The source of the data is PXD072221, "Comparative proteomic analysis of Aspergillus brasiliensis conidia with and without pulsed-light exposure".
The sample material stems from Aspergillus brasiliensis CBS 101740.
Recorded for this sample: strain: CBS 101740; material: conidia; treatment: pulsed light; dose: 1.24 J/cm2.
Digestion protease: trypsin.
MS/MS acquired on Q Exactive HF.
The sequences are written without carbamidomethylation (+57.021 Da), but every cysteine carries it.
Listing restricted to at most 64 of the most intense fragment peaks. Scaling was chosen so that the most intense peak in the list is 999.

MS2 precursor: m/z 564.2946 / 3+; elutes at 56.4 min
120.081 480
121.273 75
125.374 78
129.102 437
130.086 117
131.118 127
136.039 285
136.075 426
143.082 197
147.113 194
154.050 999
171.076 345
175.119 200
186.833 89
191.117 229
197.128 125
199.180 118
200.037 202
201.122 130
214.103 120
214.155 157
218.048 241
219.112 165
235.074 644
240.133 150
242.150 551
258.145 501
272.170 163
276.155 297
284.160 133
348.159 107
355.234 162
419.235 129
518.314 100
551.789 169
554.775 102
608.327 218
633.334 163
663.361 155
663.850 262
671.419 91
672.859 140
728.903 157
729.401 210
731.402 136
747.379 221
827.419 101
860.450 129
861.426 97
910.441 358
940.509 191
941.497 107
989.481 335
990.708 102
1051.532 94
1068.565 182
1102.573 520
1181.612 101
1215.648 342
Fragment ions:
129.102,y1-H2O
130.086,y1-NH3
147.113,y1
171.076,b2-CH4SO
235.074,b2
258.145,y2-H2O
276.155,y2
284.160,b3-CH4SO
348.159,b3
355.234,internal LQI
551.789,y9++
608.327,y10++
663.361,y11-H2O++
663.850,y11-NH3++
728.903,y12++
729.401,y12++ isotope
731.402,y6
860.450,y7
989.481,y8
1102.573,y9
1215.648,y10
Peptide call: SM(+15.99)LQILEEIRADEK (prob. 0.99)
Monoisotopic mass: 1689.8607 Da
Error: +0.7 ppm
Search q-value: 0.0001
Protein match: HypA-like protein (ASPBRDRAFT_45694, A0A1L9UCH5)
Position in protein: 266-279
Precursor neutral mass: 1689.862 Da
Order taken from the database: S1-M2, I9-D12